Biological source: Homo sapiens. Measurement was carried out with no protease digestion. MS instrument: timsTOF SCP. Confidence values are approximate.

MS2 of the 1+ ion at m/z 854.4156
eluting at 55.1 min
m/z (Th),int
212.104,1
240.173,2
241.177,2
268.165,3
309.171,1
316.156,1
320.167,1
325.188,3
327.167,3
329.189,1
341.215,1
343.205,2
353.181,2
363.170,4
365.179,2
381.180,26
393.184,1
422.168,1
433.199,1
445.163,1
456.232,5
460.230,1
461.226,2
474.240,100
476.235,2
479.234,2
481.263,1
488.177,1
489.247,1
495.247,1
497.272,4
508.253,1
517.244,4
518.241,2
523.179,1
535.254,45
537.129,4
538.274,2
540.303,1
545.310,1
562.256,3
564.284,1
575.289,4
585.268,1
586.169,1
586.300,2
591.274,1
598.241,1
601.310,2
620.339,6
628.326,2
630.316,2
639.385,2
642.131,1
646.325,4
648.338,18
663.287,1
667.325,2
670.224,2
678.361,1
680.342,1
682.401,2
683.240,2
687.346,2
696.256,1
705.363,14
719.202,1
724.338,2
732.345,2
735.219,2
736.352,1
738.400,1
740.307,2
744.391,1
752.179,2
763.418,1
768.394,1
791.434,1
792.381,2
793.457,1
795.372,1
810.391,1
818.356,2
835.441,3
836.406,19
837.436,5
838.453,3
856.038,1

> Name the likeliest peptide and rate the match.
* [Gln->pyro-Glu]-QPATPGLGM - 99%

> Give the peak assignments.
  474.240 y5
  535.254 b6
  381.180 b4
  836.406 prec-H2O
  648.338 b7
  705.363 b8
  620.339 a7
  363.170 b4-H2O
  646.325 y7
  575.289 y6
  517.244 b6-H2O
  325.188 PGLG internal
  268.165 PGL internal
  327.167 ATPG internal
  687.346 b8-H2O
  518.241 b6-H2O isotope
  353.181 a4
  320.167 y3

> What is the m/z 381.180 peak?
Ion: b4. m/z: 381.180. Corresponds to the first 4 residues (QPAT), charge 1+.